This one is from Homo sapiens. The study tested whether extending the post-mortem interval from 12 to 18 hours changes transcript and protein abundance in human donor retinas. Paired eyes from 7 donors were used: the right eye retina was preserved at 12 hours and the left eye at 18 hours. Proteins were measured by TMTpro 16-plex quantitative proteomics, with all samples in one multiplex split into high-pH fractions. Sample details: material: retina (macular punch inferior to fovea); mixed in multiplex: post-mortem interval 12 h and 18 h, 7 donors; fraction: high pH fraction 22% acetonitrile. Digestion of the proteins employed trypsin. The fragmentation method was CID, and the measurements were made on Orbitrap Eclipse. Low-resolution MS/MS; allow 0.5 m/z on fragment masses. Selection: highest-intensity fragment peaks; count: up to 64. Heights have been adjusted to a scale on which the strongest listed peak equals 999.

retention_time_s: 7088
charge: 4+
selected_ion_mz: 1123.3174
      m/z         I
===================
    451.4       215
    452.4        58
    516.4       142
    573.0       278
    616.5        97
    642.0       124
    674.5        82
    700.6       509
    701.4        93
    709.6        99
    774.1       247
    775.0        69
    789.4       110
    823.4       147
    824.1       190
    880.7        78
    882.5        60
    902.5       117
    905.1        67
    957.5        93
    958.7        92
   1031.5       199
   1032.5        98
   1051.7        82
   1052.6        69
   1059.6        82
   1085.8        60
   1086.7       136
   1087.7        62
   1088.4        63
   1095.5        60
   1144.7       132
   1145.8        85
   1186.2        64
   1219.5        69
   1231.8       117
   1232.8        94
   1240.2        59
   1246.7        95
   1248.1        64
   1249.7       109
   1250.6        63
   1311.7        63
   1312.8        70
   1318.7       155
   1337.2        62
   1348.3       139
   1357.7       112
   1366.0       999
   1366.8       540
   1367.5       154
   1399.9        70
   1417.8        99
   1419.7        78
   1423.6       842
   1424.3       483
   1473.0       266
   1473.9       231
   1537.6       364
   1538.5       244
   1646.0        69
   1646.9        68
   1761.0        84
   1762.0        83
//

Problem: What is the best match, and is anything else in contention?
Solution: {"(tmtpro)-QIQDLELSSVEVDPC(cam)GDAQAAAEGAVLGLYEYDDLK(tmtpro)": "99%"}

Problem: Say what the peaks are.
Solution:
1366.0,y23++ or b23++
1423.6,y24++
1537.6,y26++
573.0,b7++
1473.0,y25++
774.1,b11++
451.4,y1+
1031.5,b6+
1318.7,b9+
516.4,b6++
1086.7,y6+
1144.7,b7+
902.5,b5+
1231.8,b8+
789.4,b4+
1249.7,y7+
709.6,b10++
1417.8,b10+
1032.5,b6+ 13C
616.5,b8++ or y7-H2O++
1232.8,b8+ 13C
957.5,y5+
1145.8,b7+ 13C
1761.0,b13+
1762.0,b13+ 13C
1051.7,y17++
674.5,b3+
880.7,y13++
1419.7,y9+
1399.9,b10-H2O+
1646.0,b12+
1646.9,b12+ 13C
1186.2,b19-H2O++
1250.6,y7+ 13C
1087.7,y6+ 13C
1095.5,b17++
452.4,y1+ 13C

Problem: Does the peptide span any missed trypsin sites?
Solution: No missed sites.

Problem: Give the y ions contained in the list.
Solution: y1, y5, y6, y7, y9, y13, y17, y24, y25 and y26.

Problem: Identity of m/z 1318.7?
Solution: At m/z 1318.7 the ion is b9+, which denotes the first 9 residues (QIQDLELSS), charge 1+.

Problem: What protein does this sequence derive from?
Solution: Cytosol aminopeptidase (LAP3, P28838), residues 131 to 166.